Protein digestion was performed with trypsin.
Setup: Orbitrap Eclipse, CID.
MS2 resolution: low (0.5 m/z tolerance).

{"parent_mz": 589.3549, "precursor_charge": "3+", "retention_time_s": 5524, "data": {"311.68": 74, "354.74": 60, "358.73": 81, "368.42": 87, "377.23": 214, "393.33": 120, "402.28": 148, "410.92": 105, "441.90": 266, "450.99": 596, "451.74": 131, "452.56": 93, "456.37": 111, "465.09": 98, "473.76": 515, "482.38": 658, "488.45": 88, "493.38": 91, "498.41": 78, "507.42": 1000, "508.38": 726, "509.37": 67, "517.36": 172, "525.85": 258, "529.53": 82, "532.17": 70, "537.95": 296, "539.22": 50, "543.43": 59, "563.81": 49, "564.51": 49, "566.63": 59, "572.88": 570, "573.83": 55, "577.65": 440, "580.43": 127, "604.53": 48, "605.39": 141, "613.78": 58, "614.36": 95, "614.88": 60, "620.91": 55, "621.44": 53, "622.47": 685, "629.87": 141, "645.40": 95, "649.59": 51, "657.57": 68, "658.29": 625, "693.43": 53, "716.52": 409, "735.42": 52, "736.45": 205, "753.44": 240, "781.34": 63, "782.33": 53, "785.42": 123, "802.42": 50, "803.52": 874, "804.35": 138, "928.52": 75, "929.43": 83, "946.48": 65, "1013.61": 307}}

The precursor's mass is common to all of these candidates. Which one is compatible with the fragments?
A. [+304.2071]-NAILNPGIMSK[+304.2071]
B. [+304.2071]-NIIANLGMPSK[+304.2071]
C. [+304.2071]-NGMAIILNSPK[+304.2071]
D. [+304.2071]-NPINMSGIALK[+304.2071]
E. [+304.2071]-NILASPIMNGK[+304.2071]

E: [+304.2071]-NILASPIMNGK[+304.2071]. Series b and y, matched ions: 5 for A, 6 for B, 4 for C, 3 for D and 13 for E.

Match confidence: 99%
Fragment annotation: {"311.68": "y3²⁺", "377.23": "y4²⁺", "393.33": "b5-H2O²⁺", "402.28": "b5²⁺", "441.90": "b6-H2O²⁺", "450.99": "b6²⁺", "482.38": "y6²⁺", "498.41": "b7-H2O²⁺", "507.42": "b7²⁺", "508.38": "y2", "509.37": "y2 M+1", "525.85": "y7²⁺", "572.88": "b8²⁺", "605.39": "y3-NH3", "620.91": "b9-H2O²⁺", "622.47": "y3", "629.87": "b9²⁺", "645.40": "b3", "658.29": "b10²⁺", "716.52": "b4", "735.42": "y4-H2O", "736.45": "y4-NH3", "753.44": "y4", "803.52": "b5", "804.35": "b5 M+1", "1013.61": "b7"}